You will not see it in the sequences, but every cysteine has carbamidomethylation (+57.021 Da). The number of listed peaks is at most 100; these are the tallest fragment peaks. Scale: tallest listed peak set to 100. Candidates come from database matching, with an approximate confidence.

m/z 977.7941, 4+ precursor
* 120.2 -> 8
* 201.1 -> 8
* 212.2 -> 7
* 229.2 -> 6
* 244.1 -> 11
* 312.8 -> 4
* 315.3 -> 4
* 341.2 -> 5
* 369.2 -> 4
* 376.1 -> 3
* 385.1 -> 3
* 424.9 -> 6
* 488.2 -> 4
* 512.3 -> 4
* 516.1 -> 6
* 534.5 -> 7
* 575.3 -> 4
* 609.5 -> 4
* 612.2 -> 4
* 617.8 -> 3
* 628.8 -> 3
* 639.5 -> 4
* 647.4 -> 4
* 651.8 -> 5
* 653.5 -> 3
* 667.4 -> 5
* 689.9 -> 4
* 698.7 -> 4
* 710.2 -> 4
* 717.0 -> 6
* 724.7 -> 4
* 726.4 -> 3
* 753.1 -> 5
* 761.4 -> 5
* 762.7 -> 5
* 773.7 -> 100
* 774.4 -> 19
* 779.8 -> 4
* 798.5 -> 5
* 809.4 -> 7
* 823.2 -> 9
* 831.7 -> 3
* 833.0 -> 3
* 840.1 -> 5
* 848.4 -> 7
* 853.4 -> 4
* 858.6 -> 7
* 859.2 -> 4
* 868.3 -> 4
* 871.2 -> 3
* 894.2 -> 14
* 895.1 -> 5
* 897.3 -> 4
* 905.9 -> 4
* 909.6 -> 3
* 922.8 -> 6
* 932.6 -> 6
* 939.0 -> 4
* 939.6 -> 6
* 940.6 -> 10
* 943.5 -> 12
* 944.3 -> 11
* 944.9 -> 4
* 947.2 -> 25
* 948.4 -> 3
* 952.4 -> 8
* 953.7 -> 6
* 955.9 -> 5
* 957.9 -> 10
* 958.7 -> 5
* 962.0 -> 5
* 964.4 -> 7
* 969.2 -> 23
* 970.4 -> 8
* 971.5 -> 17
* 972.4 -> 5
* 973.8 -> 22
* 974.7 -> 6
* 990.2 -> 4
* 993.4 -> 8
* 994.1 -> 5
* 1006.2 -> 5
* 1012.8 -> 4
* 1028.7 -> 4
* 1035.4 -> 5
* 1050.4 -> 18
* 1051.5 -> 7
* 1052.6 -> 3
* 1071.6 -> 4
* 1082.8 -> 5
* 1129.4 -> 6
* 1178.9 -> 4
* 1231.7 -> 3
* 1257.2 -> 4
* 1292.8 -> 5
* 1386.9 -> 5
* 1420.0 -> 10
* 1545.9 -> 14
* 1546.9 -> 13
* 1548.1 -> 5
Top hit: DLFSALNPNVPLDKAGGTLVVAAVPPLGEGKVEGAPVAPK
P(correct): 0.99
Chemical formula: C178H291N45O53; Intensity explained: 31%; Cleavages seen: 13 of 39; Protein match: Putative L,D-transpeptidase catalytic domain (YkuD) (TK0001_6043, A0A2N9AZ53); Taxon: Methylorubrum extorquens; Precursor neutral mass: 3907.147 Da
Fragment ions: 773.7 (y16^2) | 1545.9 (y16) | 894.2 (y19^2) | 1546.9 (y16 13C) | 943.5 (y20^2) | 244.1 (y2) | 823.2 (y17^2) | 120.2 (immonium F) | 201.1 (a2) | 534.5 (b5) | 229.2 (b2) | 761.4 (b7) | 315.3 (y3) | 639.5 (y7) | 647.4 (b6) | 1071.6 (b10) | 376.1 (b3)

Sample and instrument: Taxonomy: Methylorubrum extorquens PA1. Experimental condition: strain: PA1; material: bacterial cells; setting: in planta (Arabidopsis thaliana phyllosphere). The digestion used trypsin. Which instrument and fragmentation? Orbitrap Fusion and HCD. Fragments were measured at unit resolution, so match them within 0.5 m/z.